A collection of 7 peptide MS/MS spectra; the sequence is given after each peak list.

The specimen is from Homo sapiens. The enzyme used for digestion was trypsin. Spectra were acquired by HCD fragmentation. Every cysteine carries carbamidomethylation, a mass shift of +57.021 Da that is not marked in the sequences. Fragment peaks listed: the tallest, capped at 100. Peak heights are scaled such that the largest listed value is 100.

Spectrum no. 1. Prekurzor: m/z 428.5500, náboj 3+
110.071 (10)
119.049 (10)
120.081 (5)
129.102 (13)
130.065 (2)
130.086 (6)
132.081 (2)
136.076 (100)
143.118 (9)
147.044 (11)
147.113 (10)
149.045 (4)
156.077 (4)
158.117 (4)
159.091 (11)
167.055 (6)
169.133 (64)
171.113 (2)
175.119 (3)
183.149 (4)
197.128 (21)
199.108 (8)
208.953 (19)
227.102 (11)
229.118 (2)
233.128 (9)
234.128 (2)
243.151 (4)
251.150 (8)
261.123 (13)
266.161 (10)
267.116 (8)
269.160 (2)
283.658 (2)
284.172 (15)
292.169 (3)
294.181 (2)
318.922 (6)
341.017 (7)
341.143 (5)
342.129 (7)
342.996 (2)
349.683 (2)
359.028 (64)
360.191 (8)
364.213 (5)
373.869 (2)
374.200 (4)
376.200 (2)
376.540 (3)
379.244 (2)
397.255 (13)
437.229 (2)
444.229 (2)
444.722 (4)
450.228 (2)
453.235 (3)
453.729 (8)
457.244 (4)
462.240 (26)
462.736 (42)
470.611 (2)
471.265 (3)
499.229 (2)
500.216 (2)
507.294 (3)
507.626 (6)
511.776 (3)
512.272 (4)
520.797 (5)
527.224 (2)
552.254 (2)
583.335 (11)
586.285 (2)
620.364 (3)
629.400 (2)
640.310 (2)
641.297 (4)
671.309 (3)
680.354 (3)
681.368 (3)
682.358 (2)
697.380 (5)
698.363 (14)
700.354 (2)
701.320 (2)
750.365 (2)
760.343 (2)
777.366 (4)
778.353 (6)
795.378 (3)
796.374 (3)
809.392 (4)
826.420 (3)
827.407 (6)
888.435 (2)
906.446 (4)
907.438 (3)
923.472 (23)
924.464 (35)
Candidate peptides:
1) YPVPEN(+0.98)WLHK	0.99
Formula: C62H86N14O16; Explained intensity: 60%; Organism: Homo sapiens
Peak annotations: y1 = 147.113 | y2 = 284.172 | y3 = 397.255 | y4 = 583.335 | y4^2 = 292.169 | y5 = 698.363 | y5^2 = 349.683 | y6 = 827.407 | y7 = 924.464 | y7^2 = 462.736 | y8^2 = 512.272 | y9^3 = 374.200 | b2 = 261.123 | b3 = 360.191 | b4 = 457.244 | b5 = 586.285 | b6 = 701.320 | y1-H2O = 129.102 | y1-NH3 = 130.086 | y2-H2O = 266.161 | y3-H2O = 379.244 | y4-NH3^2 = 283.658 | y6-H2O = 809.392 | y7-H2O = 906.446 | y7-NH3 = 907.438 | y7-H2O^2 = 453.729 | a2 = 233.128 | internal-PV-CO = 169.133 | internal-PV = 197.128 | internal-PE-CO = 199.108 | internal-PE = 227.102 | internal-LH = 251.150 | internal-PVP = 294.181 | internal-PEN(+0.98) = 342.129 | internal-WLH = 437.229 | internal-N(+0.98)WLH = 552.254 | internal-PEN(+0.98)WL = 641.297 | internal-PEN(+0.98)WLH = 778.353 | imm(H) = 110.071 | imm(Y) = 136.076 | imm(W) = 159.091

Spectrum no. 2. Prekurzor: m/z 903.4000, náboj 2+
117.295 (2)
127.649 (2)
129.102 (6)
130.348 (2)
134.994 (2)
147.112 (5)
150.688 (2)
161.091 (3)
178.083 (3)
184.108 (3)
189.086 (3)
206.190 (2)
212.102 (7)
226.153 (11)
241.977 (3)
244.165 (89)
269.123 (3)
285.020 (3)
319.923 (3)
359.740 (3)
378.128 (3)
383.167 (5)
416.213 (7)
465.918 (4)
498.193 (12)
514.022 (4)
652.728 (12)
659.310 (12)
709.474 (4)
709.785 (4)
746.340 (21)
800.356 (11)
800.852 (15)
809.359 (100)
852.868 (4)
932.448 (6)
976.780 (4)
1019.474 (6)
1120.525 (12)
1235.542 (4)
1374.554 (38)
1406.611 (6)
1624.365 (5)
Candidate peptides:
1) TSPNGNDTSSVSGWGDPK	0.99
Formula: C74H112N22O31; Explained intensity: 77%; Organism: Homo sapiens
Peak annotations: y1 = 147.112 | y2 = 244.165 | y4 = 416.213 | y6 = 659.310 | y7 = 746.340 | y9 = 932.448 | y10 = 1019.474 | y11 = 1120.525 | y12 = 1235.542 | y14 = 1406.611 | y16^2 = 809.359 | y17^2 = 852.868 | b2 = 189.086 | y1-H2O = 129.102 | y2-H2O = 226.153 | y16-H2O^2 = 800.356 | y16-NH3^2 = 800.852 | a2 = 161.091 | internal-PN-CO = 184.108 | internal-PN = 212.102 | internal-PNG = 269.123 | internal-PNGN = 383.167 | internal-PNGND = 498.193

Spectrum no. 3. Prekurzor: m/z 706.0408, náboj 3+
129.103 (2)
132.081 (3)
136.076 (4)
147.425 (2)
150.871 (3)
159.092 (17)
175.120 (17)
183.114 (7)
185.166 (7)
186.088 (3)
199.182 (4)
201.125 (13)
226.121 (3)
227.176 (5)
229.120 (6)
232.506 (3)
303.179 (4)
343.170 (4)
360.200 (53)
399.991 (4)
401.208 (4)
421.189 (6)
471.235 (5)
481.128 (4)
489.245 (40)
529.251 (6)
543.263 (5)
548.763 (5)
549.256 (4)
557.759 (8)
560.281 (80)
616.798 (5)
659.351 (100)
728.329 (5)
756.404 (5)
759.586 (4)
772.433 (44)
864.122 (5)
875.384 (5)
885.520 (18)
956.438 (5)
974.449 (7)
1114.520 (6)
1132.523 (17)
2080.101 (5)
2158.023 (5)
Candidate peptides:
1) EVIGM(+15.99)EAEVTGVLLVAEGQR	0.99
Formula: C90H154N24O32S; Explained intensity: 77%; Organism: Homo sapiens
Peak annotations: y1 = 175.120 | y2 = 303.179 | y3 = 360.200 | y4 = 489.245 | y5 = 560.281 | y6 = 659.351 | y7 = 772.433 | y8 = 885.520 | b2 = 229.120 | b8 = 875.384 | b9 = 974.449 | b11 = 1132.523 | y3-NH3 = 343.170 | y4-H2O = 471.235 | b7-H2O = 728.329 | b9-H2O = 956.438 | b11-H2O = 1114.520 | a2 = 201.125 | internal-GQ = 186.088 | internal-LL-CO = 199.182 | internal-LL = 227.176

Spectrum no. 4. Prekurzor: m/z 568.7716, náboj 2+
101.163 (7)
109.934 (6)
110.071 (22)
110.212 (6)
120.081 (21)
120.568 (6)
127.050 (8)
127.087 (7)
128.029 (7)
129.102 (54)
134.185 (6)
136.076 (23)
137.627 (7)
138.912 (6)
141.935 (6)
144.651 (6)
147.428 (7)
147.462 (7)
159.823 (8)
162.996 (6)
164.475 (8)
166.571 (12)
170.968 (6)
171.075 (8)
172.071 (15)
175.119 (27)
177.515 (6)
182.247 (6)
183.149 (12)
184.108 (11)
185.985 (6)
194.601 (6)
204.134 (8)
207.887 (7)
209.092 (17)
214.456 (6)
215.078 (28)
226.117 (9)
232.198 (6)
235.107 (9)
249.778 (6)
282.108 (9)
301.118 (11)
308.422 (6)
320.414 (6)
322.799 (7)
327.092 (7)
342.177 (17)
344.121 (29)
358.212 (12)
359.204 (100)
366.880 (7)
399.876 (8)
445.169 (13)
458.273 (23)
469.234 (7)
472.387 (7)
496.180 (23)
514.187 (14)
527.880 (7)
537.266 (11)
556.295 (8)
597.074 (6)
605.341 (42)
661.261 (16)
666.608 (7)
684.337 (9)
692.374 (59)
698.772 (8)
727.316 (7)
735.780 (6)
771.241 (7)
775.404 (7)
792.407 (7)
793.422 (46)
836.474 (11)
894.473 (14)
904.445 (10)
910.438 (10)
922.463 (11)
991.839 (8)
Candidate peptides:
1) (+43.01)-GNETSFVPSR	0.99
Formula: C47H73N15O18; Explained intensity: 45%; Organism: Homo sapiens
Peak annotations: y1 = 175.119 | y3 = 359.204 | y4 = 458.273 | y5 = 605.341 | y6 = 692.374 | y7 = 793.422 | y8 = 922.463 | b2 = 215.078 | b3 = 344.121 | b4 = 445.169 | y3-NH3 = 342.177 | y7-H2O = 775.404 | y8-H2O = 904.445 | b3-NH3 = 327.092 | b5-H2O = 514.187 | b6-H2O = 661.261 | internal-SF = 235.107 | imm(F) = 120.081

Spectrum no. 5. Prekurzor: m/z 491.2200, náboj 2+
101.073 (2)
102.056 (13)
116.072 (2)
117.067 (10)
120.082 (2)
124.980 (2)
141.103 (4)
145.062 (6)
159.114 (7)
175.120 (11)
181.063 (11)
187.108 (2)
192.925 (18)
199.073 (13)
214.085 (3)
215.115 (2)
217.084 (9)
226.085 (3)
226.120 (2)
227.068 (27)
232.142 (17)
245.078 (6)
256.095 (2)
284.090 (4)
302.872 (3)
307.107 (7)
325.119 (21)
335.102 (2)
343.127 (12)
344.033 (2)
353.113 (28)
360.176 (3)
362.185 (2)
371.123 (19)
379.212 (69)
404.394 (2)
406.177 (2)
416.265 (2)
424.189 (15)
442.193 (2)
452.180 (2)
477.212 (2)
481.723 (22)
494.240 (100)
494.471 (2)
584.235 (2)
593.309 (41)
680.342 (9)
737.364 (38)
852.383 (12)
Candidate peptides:
1) Q(+0.98)DGSVDFGR	0.99
Formula: C40H60N12O17; Explained intensity: 67%; Organism: Homo sapiens
Peak annotations: y1 = 175.120 | y2 = 232.142 | y3 = 379.212 | y4 = 494.240 | y5 = 593.309 | y6 = 680.342 | y7 = 737.364 | b2 = 245.078 | y2-NH3 = 215.115 | y3-NH3 = 362.185 | y4-NH3 = 477.212 | y7-H2O^2 = 360.176 | b2-H2O = 227.068 | b3-H2O = 284.090 | b4-H2O = 371.123 | a1 = 102.056 | a2 = 217.084 | internal-GS-CO = 117.067 | internal-GS = 145.062 | internal-SV-CO = 159.114 | internal-SV = 187.108 | imm(F) = 120.082

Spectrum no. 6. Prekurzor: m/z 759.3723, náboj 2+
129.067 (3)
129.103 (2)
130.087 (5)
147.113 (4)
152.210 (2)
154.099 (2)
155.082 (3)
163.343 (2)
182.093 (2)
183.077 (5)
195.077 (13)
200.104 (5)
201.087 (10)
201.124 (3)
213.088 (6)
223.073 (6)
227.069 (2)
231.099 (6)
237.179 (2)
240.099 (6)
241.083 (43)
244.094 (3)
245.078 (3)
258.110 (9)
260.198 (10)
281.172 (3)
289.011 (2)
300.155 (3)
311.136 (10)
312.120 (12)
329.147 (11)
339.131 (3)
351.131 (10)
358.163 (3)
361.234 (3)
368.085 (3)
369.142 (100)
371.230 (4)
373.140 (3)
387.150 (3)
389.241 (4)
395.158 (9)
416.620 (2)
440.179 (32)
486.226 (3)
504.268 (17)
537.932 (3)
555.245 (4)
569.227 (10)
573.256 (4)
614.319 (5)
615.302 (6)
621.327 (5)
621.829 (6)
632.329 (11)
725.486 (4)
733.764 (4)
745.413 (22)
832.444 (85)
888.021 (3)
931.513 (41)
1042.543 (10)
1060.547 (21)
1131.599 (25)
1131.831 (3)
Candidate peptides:
1) EEQAEVSLQDEIK	0.98
Formula: C63H104N16O27; Explained intensity: 82%; Organism: Homo sapiens
Peak annotations: y1 = 147.113 | y2 = 260.198 | y3 = 389.241 | y4 = 504.268 | y5 = 632.329 | y6 = 745.413 | y7 = 832.444 | y8 = 931.513 | y9 = 1060.547 | y10 = 1131.599 | b3 = 387.150 | y1-H2O = 129.103 | y1-NH3 = 130.087 | y3-H2O = 371.230 | y5-H2O = 614.319 | y5-NH3 = 615.302 | y9-H2O = 1042.543 | y11-H2O^2 = 621.327 | b2-H2O = 241.083 | b3-H2O = 369.142 | b4-H2O = 440.179 | b5-H2O = 569.227 | a2 = 231.099 | internal-AE-H2O = 183.077 | internal-QA = 200.104 | internal-AE = 201.087 | internal-SL = 201.124 | internal-DE-H2O = 227.069 | internal-EQ-H2O = 240.099 | internal-QD = 244.094 | internal-DE = 245.078 | internal-EQ = 258.110 | internal-AEV = 300.155 | internal-EQA-H2O = 311.136 | internal-EQA = 329.147 | internal-DEI = 358.163 | internal-QDE = 373.140 | y11-H2O^2 M+1 = 621.829

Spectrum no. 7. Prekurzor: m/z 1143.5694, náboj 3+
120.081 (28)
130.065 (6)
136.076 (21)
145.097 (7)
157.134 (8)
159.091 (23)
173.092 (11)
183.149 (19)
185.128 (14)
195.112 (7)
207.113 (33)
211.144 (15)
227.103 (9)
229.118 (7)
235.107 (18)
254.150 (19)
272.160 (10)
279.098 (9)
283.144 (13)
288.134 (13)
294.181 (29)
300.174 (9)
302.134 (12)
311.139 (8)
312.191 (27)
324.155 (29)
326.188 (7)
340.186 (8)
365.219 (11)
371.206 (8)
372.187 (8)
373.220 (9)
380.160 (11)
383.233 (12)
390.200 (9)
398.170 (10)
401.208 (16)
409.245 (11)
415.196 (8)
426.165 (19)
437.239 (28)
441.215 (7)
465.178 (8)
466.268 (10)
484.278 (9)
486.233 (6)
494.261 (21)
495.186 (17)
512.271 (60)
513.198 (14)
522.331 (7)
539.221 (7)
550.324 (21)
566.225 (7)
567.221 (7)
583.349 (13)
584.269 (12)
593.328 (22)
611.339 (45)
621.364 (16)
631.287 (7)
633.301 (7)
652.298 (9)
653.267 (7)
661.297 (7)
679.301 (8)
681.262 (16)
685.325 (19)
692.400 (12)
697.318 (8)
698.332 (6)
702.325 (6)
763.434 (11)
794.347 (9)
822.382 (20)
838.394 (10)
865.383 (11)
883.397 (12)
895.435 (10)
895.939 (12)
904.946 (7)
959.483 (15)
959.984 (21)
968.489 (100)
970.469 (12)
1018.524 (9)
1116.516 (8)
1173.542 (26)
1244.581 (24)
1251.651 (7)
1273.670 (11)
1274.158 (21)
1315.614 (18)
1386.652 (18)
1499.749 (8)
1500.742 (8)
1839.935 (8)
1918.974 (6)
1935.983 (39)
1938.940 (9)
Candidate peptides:
1) LASFYDWPLTAEVPPELLAAAGFFHTGHQDK	0.99
Formula: C162H230N38O45; Explained intensity: 57%; Organism: Homo sapiens
Peak annotations: y3 = 390.200 | y6 = 685.325 | y7 = 822.382 | y9 = 1116.516 | y10 = 1173.542 | y11 = 1244.581 | y12 = 1315.614 | y13 = 1386.652 | y14 = 1499.749 | y18 = 1935.983 | y18^2 = 968.489 | b2 = 185.128 | b3 = 272.160 | b6 = 697.318 | b7 = 883.397 | y3-H2O = 372.187 | y18-H2O^2 = 959.483 | y18-NH3^2 = 959.984 | b3-H2O = 254.150 | b6-H2O = 679.301 | b7-H2O = 865.383 | a2 = 157.134 | internal-VPP = 294.181 | internal-TAE = 302.134 | internal-PLT = 312.191 | internal-PPE = 324.155 | internal-PEL = 340.186 | internal-SFY-H2O = 380.160 | internal-SFY = 398.170 | internal-FYD = 426.165 | internal-PPEL = 437.239 | internal-YDW = 465.178 | internal-PLTAE = 512.271 | internal-SFYD = 513.198 | internal-PPELL = 550.324 | internal-PLTAEV = 611.339 | internal-PPELLA = 621.364 | imm(F) = 120.081 | imm(Y) = 136.076 | imm(W) = 159.091 | y14 M+1 = 1500.742